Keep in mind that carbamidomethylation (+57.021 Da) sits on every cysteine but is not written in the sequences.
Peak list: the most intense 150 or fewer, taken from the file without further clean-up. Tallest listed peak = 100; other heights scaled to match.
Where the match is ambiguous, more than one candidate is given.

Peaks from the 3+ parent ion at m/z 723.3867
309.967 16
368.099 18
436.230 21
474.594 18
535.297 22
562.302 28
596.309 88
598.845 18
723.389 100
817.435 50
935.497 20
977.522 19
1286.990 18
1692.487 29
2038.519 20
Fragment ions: y5 (562.302); y10 2+ (596.309); y14 2+ (817.435); y16 2+ +HV (935.497); b5 (436.230); b6 +V (535.297); precursor 3+ (723.389)
Potential peptides:
- AGGIHVLTIDDREKTPNFGK (confidence 0.90)
Chemical formula: C95H154N28O30
Theoretical neutral mass: 2167.1386 Da
Error: -0.1 ppm
Cleavages seen: 5 of 19
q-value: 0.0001
Source protein: 50S ribosomal protein L3 (rpl3p, A0A060HGI5)
Position in protein: 50-69
Protein's organism: Nitrososphaera viennensis
Precursor neutral mass: 2167.138 Da
Residues the ladder does not order: A1-I4, L7-D10, D11-T15, P16-K20

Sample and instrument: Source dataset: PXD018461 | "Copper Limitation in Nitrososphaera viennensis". The biological material was derived from Nitrososphaera viennensis EN76. Sample conditions: strain: EN76; material: cells; treatment: copper limitation (TETA chelator); time: 13 days; extract: TRIzol protein extract. The enzyme used for digestion was trypsin. Instrument = Q Exactive Plus. Charge deconvolution was applied to those fragments whose charge was readable.